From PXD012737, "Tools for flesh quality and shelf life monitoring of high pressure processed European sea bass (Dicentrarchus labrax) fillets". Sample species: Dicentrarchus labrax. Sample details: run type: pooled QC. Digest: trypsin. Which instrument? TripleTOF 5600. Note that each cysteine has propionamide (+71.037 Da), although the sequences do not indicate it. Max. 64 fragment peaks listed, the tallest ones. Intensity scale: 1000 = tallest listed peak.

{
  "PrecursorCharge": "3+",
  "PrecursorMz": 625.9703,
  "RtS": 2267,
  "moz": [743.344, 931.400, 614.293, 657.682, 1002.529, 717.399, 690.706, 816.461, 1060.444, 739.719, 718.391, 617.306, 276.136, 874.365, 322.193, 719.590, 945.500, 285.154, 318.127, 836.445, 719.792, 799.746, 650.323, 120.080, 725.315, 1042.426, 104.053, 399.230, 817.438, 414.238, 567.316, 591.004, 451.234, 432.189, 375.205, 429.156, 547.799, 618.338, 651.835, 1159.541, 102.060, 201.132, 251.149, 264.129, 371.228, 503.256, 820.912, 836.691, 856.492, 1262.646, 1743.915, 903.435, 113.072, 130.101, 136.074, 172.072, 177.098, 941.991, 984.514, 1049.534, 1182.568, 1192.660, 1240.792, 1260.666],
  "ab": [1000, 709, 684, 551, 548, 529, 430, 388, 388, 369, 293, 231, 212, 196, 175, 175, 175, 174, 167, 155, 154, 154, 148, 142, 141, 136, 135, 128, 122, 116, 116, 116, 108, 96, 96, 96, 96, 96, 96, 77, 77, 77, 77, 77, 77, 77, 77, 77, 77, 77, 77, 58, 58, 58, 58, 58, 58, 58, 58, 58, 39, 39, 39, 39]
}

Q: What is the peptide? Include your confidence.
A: GFAVKDVVEGMEYEFR
Chance of being right: 0.99

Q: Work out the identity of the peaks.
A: 104.05 imm. M | 120.08 imm. F | 136.07 imm. Y | 276.14 b3+ | 322.19 y2+ | 375.21 b4+ | 414.24 internal AVKD | 451.23 y3+ | 614.29 y4+ | 717.40 b7+ | 725.32 y5-H2O+ | 743.34 y5+ | 816.46 b8+ | 874.37 y6+ | 931.40 y7+ | 945.50 b9+ | 984.51 b10-H2O+ | 1002.53 b10+ | 1042.43 y8-H2O+ | 1060.44 y8+